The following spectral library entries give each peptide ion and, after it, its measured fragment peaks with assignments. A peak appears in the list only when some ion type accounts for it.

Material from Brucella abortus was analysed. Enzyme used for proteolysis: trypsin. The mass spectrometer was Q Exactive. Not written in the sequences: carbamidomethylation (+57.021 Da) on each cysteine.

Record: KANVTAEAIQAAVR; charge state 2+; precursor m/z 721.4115
m/z:182.129, ab:26, label:b2-H2O
m/z:200.140, ab:36, label:b2
m/z:214.119, ab:38, label:internal NV
m/z:272.125, ab:52, label:internal AEA
m/z:297.156, ab:97, label:b3-NH3
m/z:385.258, ab:173, label:a4
m/z:396.227, ab:35, label:b4-NH3
m/z:413.252, ab:108, label:b4
m/z:416.261, ab:25, label:y4
m/z:496.287, ab:27, label:b5-H2O
m/z:514.298, ab:63, label:b5
m/z:544.321, ab:90, label:y5
m/z:585.331, ab:28, label:b6
m/z:657.405, ab:107, label:y6
m/z:712.402, ab:92, label:precursor-H2O 2+
m/z:712.908, ab:114, label:precursor-H2O 2+ iso1
m/z:714.384, ab:27, label:b7
m/z:728.444, ab:211, label:y7
m/z:857.486, ab:250, label:y8
m/z:928.524, ab:454, label:y9
m/z:1029.571, ab:999, label:y10
m/z:1128.637, ab:211, label:y11
m/z:1242.682, ab:311, label:y12
m/z:1313.715, ab:273, label:y13
ID confidence: 0.99

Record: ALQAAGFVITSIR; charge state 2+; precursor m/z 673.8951
m/z:120.082, ab:261, label:immonium F
m/z:157.134, ab:408, label:a2
m/z:173.130, ab:68, label:internal SI-CO
m/z:175.120, ab:531, label:y1
m/z:200.103, ab:88, label:internal QA
m/z:201.125, ab:76, label:internal SI
m/z:242.150, ab:109, label:internal LQ
m/z:288.205, ab:69, label:y2
m/z:313.188, ab:383, label:b3
m/z:384.226, ab:88, label:b4
m/z:476.283, ab:74, label:y4
m/z:572.831, ab:223, label:y11-H2O 2+
m/z:589.368, ab:263, label:y5
m/z:688.439, ab:335, label:y6
m/z:835.506, ab:233, label:y7
m/z:892.530, ab:999, label:y8
m/z:963.562, ab:888, label:y9
m/z:1034.600, ab:918, label:y10
m/z:1162.662, ab:118, label:y11
ID confidence: 0.99